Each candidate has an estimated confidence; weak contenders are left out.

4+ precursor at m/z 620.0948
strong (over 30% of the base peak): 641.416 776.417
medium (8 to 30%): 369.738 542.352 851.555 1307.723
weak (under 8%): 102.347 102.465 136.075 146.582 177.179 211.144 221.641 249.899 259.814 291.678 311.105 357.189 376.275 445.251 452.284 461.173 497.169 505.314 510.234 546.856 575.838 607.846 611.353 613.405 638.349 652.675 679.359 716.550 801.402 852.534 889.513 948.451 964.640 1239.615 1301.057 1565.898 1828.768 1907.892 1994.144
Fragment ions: {"376.275": "y1", "505.314": "y2", "679.359": "y3", "776.417": "y4", "889.513": "y5", "445.251": "y5²⁺", "542.352": "b4", "641.416": "b5", "851.555": "b7", "964.640": "b8", "211.144": "int PL", "311.105": "int YM(+15.99)", "452.284": "int PLIQ", "497.169": "int GEYM(+15.99)", "638.349": "int PLIQGE", "136.075": "imm. Y"}
Candidate: (+229.16)-AIGAVPLIQGEYM(+15.99)IPC(+71.04)EK(+229.16)
Posterior probability: 99%
Formula: C106[13C]8H187N23[15N]2O31S2
Bond coverage: 9 of 17
Observed mass: 2476.350 Da
Residues whose order the peaks leave open: A1-A4, P6-L7, Q9-M13

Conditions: The sample was taken from Mus musculus. The sample: material: brain myelin; mixed conditions: wild type and FA2H knockout at 6, 13 and 17 months. The protease here was trypsin. Note that the instrument was LTQ Orbitrap Velos. These are deconvoluted peaks, so an ion of higher charge, the precursor included, can appear at its 1+ m/z.